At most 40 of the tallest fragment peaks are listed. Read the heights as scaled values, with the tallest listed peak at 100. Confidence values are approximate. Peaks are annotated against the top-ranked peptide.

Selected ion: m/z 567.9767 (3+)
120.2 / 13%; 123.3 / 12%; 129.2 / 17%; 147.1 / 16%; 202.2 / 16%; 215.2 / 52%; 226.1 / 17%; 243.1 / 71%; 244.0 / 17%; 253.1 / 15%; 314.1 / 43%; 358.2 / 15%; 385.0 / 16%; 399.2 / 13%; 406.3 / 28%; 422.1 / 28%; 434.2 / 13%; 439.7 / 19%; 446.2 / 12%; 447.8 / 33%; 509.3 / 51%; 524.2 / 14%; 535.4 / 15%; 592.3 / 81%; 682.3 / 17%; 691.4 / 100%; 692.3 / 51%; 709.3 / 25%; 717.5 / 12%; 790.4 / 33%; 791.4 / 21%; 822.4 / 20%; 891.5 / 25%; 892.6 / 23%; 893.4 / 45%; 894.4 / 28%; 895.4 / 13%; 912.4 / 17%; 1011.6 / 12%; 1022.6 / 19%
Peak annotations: [(147.1, "y1"), (422.1, "y3"), (535.4, "y4"), (592.3, "y5"), (691.4, "y6"), (790.4, "y7"), (891.5, "y8"), (446.2, "y8(2+)"), (243.1, "b2"), (358.2, "b3"), (682.3, "b6"), (406.3, "b7(2+)"), (912.4, "b8"), (1011.6, "b9"), (226.1, "b2-NH3"), (447.8, "b8-H2O(2+)"), (215.2, "a2"), (129.2, "y1-H2O or y2-H2O(2+)"), (692.3, "y6 iso1"), (791.4, "y7 iso1")]
Sequence: NKDPLNETVVGLFQK
Certainty: 0.99
Explained intensity: 61%
Cleavages seen: 10 of 14
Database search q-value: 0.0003
Neutral mass: 1700.908 Da

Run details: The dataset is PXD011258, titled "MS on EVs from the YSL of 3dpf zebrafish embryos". Organism(s): Danio rerio. The study characterises extracellular vesicles (exosomes) in zebrafish using CD63-pHluorin as a marker. EVs from cultured zebrafish fibroblasts were profiled first. Then EVs from dissociated 3 dpf embryos expressing CD63-pHluorin in the yolk syncytial layer were enriched by GFP-trap and compared with a background pull-down from non-expressing control embryos. The sample: material: extracellular vesicles. Cleaved with trypsin. Spectra were recorded on LTQ Orbitrap using HCD fragmentation. Fragment tolerance: 0.5 m/z.